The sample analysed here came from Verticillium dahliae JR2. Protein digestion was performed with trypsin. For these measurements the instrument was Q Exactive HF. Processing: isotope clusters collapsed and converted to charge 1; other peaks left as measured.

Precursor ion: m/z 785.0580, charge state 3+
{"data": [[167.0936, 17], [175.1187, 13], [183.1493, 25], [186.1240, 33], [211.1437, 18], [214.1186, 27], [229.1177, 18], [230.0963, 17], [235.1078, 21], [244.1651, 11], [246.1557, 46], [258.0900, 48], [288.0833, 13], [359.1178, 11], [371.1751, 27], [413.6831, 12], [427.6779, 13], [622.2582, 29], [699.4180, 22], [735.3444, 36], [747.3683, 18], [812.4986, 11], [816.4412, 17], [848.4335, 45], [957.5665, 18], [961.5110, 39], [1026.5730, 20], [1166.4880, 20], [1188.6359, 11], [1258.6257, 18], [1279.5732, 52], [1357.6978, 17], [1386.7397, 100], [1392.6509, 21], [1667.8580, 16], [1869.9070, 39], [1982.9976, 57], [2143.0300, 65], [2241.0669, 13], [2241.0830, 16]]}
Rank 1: IPC(+57.02)ISDSH(+57.02)PTNIILLTC(+57.02)DAR [weak]; alternatively IPC(+57.02)ISD(+57.02)SHPTNIILLTC(+57.02)DAR [very weak]
Labelled peaks (top candidate): 175.12 is y1; 183.15 is a2; 211.14 is b2; 230.10 is internal PC(+57.02)-28; 246.16 is y2; 258.09 is internal PC(+57.02); 371.18 is b3; 622.26 is y5; 735.34 is y6; 747.37 is y19^3; 848.43 is y7; 961.51 is y8; 1188.64 is y10; 1279.57 is b11; 1386.74 is y12; 1392.65 is b12; 1667.86 is y14; 1869.91 is y16; 1983.00 is y17; 2143.03 is y18